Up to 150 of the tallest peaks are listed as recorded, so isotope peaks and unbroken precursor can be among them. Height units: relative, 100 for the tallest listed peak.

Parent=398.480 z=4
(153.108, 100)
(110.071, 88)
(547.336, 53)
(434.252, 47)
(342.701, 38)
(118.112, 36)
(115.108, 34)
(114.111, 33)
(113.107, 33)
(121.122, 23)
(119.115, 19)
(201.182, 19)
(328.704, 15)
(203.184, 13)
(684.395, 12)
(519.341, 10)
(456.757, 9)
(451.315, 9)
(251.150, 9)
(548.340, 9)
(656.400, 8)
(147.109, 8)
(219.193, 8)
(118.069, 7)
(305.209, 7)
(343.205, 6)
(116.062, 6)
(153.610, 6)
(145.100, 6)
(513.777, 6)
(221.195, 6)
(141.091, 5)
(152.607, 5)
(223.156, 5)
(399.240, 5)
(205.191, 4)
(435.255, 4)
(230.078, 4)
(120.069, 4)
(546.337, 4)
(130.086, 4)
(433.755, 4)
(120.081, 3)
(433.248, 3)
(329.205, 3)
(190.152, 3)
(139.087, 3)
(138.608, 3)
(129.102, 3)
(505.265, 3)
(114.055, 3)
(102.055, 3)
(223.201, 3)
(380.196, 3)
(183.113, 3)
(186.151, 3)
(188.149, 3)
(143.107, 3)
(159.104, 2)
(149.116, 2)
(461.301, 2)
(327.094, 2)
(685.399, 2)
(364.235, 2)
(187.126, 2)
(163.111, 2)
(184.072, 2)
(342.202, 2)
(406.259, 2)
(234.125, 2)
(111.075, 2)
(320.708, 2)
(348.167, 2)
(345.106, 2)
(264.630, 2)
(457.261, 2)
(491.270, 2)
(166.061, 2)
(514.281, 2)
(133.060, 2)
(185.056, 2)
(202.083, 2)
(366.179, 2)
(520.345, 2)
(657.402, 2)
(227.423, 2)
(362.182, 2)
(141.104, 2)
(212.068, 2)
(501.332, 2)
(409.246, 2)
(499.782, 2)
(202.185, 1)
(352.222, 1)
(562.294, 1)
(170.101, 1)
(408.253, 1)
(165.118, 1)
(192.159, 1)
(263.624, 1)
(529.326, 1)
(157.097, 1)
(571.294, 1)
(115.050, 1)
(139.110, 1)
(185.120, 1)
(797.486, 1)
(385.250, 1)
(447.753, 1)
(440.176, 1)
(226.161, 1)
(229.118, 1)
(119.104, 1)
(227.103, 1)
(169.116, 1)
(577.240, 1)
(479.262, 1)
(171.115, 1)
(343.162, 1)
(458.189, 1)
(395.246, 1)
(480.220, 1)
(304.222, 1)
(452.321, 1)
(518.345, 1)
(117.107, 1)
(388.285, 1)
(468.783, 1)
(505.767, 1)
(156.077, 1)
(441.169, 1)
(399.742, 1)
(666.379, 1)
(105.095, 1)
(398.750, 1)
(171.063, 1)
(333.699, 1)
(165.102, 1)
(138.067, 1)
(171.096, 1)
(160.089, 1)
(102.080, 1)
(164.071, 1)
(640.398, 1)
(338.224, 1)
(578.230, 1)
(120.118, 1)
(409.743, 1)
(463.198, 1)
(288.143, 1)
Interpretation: (itraq8)-ELHLDNNK(itraq8) [99%]
Elemental formula: C55[13C]14H115N19[15N]2O21
Cleavages seen: 6 of 7
Source protein: Biglycan (BGN, A0A452DTM3)
Taxon: Capra hircus
Precursor neutral mass: 1589.891 Da
Stretches of unproven order: L4-D5
Fragment annotation: 451.315 [y1 +K(itraq8)], 226.161 [y1++], 434.252 [b1 +(itraq8)-E], 547.336 [b2 +L], 684.395 [b3 +H], 342.701 [b3++], 456.757 [b5++ +LD], 513.777 [b6++ +N], 529.326 [b2-H2O], 666.379 [b3-H2O], 333.699 [b3-H2O++], 447.753 [b5-H2O++], 505.265 [b6-NH3++], 406.259 [a1], 519.341 [a2], 656.400 [a3], 202.083 [DN-CO internal], 223.156 [LH-CO internal], 229.118 [LD internal], 230.078 [DN internal], 251.150 [LH internal], 343.162 [LDN internal], 364.235 [LHL internal], 479.262 [LHLD internal], 480.220 [HLDN internal], 102.055 [E immonium], 110.071 [H immonium], 305.209 [intact tag], 113.107 [reporter ion], 114.111 [reporter ion], 115.108 [reporter ion], 117.107 [reporter ion], 118.112 [reporter ion], 119.104 [reporter ion], 119.115 [reporter ion], 120.118 [reporter ion], 121.122 [reporter ion], 111.075 [H immonium iso1], 343.205 [b3++ iso1], 435.255 [b1 iso1], 452.321 [y1 iso1], 457.261 [b5++ iso1], 505.767 [b6-NH3++ iso1], 514.281 [b6++ iso1], 520.345 [a2 iso1], 548.340 [b2 iso1], 657.402 [a3 iso1], 685.399 [b3 iso1]

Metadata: This one is from Capra hircus. The sample: strain: Anhui white goat; material: ovary; itraq mix: prepubertal and pubertal ovaries. Proteins were cut into peptides with trypsin. Data were collected on Q Exactive HF.